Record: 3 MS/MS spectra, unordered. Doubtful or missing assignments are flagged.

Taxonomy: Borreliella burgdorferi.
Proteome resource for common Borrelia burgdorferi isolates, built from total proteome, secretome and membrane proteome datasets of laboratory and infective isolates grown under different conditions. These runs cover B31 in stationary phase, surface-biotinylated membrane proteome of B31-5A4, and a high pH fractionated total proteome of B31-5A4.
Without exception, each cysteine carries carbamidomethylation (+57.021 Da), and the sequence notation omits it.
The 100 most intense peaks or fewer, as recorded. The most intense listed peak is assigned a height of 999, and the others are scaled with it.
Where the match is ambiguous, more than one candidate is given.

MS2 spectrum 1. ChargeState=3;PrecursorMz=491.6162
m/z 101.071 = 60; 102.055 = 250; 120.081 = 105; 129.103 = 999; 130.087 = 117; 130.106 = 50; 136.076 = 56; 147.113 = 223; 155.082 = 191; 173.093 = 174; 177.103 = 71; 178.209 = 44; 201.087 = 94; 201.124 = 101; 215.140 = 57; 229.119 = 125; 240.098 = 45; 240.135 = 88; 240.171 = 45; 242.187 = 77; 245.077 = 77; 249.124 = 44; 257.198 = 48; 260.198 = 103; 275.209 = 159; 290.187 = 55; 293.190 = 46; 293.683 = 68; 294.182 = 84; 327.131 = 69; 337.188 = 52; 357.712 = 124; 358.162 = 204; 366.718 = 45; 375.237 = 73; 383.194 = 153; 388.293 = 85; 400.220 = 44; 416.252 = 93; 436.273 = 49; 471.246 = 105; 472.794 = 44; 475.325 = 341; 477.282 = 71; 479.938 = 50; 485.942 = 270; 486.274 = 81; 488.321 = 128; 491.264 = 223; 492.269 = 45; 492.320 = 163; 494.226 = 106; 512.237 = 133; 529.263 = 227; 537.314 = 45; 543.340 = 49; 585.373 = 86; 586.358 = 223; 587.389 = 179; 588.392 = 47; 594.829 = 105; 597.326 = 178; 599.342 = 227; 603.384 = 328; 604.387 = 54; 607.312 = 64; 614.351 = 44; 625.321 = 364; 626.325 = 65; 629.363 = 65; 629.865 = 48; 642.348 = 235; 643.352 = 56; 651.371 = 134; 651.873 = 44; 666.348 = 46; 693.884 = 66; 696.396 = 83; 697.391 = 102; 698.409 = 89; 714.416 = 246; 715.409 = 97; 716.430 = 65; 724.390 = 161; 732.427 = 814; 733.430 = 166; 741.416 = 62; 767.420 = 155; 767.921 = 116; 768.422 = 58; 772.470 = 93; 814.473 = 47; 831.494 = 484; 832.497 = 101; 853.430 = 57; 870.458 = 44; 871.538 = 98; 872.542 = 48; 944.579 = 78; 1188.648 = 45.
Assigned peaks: none
Call: not identified

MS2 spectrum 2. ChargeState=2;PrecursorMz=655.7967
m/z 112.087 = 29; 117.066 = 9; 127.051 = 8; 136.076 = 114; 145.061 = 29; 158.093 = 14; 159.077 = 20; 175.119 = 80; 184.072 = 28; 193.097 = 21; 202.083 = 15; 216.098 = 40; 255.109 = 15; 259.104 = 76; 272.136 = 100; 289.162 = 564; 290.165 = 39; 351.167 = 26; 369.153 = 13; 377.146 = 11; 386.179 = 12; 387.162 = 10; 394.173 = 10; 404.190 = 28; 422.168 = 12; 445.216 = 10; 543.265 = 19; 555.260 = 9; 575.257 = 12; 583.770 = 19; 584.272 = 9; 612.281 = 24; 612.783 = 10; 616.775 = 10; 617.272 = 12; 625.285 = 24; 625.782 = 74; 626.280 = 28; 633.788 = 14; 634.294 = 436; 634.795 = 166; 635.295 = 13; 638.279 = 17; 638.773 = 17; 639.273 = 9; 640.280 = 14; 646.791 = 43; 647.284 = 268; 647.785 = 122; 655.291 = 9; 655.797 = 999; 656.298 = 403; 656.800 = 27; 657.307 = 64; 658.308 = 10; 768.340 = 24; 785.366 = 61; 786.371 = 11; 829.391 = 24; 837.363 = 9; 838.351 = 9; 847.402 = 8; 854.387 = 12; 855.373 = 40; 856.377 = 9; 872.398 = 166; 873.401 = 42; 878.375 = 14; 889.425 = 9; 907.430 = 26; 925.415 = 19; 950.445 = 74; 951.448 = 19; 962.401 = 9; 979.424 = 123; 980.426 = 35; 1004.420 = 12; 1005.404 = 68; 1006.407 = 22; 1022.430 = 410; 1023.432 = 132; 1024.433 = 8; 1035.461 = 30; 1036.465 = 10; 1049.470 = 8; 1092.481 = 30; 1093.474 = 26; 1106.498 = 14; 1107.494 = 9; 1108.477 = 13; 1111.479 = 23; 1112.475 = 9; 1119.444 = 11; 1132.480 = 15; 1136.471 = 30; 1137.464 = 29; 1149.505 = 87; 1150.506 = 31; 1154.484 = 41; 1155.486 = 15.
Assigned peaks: none
Call: unidentified

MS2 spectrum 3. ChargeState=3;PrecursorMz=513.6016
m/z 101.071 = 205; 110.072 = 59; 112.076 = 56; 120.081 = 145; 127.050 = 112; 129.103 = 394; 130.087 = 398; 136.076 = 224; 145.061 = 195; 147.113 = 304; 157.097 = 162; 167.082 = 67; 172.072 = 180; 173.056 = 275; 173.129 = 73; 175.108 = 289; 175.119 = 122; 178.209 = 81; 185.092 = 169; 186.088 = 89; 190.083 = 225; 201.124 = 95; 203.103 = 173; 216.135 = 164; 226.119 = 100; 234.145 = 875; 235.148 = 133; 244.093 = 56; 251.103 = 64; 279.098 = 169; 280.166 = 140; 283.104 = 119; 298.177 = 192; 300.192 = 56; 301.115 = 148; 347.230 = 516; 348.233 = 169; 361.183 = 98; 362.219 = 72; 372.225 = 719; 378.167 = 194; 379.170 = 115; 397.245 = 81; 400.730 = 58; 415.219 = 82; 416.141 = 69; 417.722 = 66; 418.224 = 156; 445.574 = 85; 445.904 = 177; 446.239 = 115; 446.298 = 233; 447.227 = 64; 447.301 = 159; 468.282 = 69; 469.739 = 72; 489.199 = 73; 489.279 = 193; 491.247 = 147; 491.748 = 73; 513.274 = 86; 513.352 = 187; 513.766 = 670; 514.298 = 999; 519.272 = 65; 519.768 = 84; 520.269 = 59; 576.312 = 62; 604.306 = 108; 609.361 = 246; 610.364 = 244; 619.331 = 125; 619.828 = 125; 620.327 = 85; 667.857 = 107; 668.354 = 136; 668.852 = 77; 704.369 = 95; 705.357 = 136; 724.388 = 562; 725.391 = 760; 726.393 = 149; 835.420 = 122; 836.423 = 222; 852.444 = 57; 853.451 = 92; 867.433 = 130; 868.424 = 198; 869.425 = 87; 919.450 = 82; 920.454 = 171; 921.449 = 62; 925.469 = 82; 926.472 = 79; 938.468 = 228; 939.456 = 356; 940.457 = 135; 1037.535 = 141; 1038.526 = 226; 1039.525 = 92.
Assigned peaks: none
Call: no confident match